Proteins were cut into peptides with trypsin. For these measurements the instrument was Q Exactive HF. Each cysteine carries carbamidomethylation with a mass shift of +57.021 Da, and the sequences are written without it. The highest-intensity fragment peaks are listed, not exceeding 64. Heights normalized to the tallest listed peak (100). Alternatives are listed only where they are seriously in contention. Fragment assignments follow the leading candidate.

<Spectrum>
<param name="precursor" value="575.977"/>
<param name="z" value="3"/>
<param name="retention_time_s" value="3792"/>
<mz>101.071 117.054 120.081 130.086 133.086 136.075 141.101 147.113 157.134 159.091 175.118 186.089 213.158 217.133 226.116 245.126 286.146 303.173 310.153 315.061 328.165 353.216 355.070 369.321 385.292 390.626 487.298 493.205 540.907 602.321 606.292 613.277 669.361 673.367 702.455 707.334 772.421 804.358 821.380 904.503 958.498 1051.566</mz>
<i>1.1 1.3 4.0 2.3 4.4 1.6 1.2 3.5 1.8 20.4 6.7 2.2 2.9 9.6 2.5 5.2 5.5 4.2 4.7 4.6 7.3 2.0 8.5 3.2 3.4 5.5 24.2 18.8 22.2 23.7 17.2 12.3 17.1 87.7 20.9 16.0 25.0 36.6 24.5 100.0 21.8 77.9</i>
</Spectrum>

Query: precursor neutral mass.
Computed: 1724.909 Da. Method: (m/z − 1.00728) × 3.

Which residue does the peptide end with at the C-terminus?
R = arginine.

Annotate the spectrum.
101.07 = immonium Q | 175.12 = y1 | 213.16 = b2 | 286.15 = y2-NH3 | 303.17 = y2 | 487.30 = y4 | 602.32 = y5 | 669.36 = b7 | 673.37 = y6 | 772.42 = y7 | 958.50 = y9

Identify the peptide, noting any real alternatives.
VIGQEAAVDAVADAIQR
Probability: 0.99
Other candidates: none in contention

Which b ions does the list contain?
b2 and b7.

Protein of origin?
Clp R domain-containing protein (CHLRE_02g090850v5, A0A2K3E193), residues 675 to 691.

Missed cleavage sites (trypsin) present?
Zero.

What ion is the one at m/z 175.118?
m/z 175.118 is labelled y1, which refers to the last residue (R), charge 1+.